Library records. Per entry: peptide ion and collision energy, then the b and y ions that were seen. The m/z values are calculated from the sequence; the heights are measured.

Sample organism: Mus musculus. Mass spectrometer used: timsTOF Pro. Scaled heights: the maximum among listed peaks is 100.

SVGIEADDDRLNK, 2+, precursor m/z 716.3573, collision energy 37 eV
357.213	40	b_4
486.256	84	b_5
530.341	38	y_4
557.293	15	b_6
645.368	37	y_5
672.320	21	b_7
760.395	25	y_6
787.347	14	b_8
875.422	64	y_7
902.374	28	b_9
946.459	100	y_8
1058.475	39	b_10
1075.501	73	y_9

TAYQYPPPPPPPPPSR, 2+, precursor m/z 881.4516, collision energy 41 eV
336.155	70	b_3
456.257	73	y_4
464.214	58	b_4
553.309	100	y_5
627.277	53	b_5
650.362	81	y_6
724.330	74	b_6
821.383	71	b_7
844.468	55	y_8
918.436	33	b_8
941.520	59	y_9
1015.488	75	b_9
1038.573	64	y_10

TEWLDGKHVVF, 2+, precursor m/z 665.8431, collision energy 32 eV
417.177	53	b_3
530.261	96	b_4
686.398	78	y_6
702.309	100	b_6
801.425	38	y_7
914.509	62	y_8
967.463	42	b_8
1100.589	35	y_9

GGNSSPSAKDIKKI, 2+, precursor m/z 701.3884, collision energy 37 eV
403.157	92	b_5
501.376	75	y_4
616.403	69	y_5
744.498	28	y_6
901.401	80	b_10
999.620	100	y_9
1014.485	28	b_11

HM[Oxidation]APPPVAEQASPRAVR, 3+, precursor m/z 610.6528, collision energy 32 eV
324.152	25	b_6(2+)
345.224	23	y_3
356.139	46	b_3
442.757	34	y_8(2+)
598.378	5	y_5
640.857	34	y_12(2+)
685.410	23	y_6
689.383	71	y_13(2+)
737.910	100	y_14(2+)
746.365	9	b_7
756.448	11	y_7
773.428	38	y_15(2+)
817.403	27	b_8
846.946	30	y_16(2+)
946.445	4	b_9
1084.586	19	y_10

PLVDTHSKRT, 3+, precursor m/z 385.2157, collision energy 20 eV
314.680	66	y_5(2+)
365.204	98	y_6(2+)
404.262	34	y_3
422.717	54	y_7(2+)
425.239	50	b_4
472.251	100	y_8(2+)
491.294	46	y_4
528.793	60	y_9(2+)
628.353	36	y_5
729.400	31	y_6
844.427	25	y_7

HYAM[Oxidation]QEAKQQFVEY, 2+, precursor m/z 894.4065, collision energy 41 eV
301.130	93	b_2
372.167	66	b_3
519.202	100	b_4
647.261	63	b_5
685.319	100	y_5
776.303	69	b_6
813.378	31	y_6
847.340	47	b_7
941.473	94	y_7
975.435	62	b_8
1012.510	60	y_8
1103.494	35	b_9

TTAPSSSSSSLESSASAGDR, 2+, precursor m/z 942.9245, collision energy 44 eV
347.167	25	y_3
371.193	42	b_4
418.204	20	y_4
458.225	23	b_5
505.237	27	y_5
545.257	24	b_6
576.274	44	y_6
632.289	27	b_7
663.306	27	y_7
719.321	10	b_8
750.338	14	y_8
806.353	100	b_9
879.380	23	y_9
893.385	35	b_10
992.464	21	y_10
1006.469	8	b_11
1079.496	19	y_11

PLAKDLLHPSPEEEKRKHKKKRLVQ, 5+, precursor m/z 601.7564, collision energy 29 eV
359.229	42	y_3
444.769	42	b_8(2+)
450.311	38	y_7(2+)
525.303	7	b_5
536.811	38	b_10(2+)
582.888	47	y_9(2+)
585.338	42	b_11(2+)
638.387	33	b_6
643.425	31	y_5
649.859	62	b_12(2+)
751.471	6	b_7
771.520	29	y_6
778.901	100	b_14(2+)
888.530	13	b_8
967.076	27	y_15(2+)
1010.592	51	y_16(2+)